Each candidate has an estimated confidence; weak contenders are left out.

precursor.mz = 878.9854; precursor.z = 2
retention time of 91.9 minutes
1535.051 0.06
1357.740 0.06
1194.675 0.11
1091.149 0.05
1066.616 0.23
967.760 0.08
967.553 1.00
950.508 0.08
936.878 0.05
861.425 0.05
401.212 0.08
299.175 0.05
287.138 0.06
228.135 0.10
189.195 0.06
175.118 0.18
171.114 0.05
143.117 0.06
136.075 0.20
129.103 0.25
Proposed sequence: IGGATYQVPIEVKPER
Match confidence: 99%
Chemical formula: C79H129N21O24
Calculated mass: 1755.9519 Da
Mass error: +2.5 ppm
Explained intensity: 75%
Order not fixed by the main ion series: I1-G2, P9-K13, P14-E15
Peak identities: 136.075 immonium Y, 143.117 a2, 171.114 b2, 175.118 y1, 228.135 b3, 287.138 y2-NH3, 299.175 b4, 401.212 y3, 967.553 y8, 1066.616 y9, 1194.675 y10, 1357.740 y11

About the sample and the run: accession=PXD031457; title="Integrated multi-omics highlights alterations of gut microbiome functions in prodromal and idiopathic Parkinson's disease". Experimental condition: organism: human gut metagenome; material: feces; clinical group: idiopathic REM sleep behaviour disorder. Digested with trypsin. Instrument for these spectra: Q Exactive HF.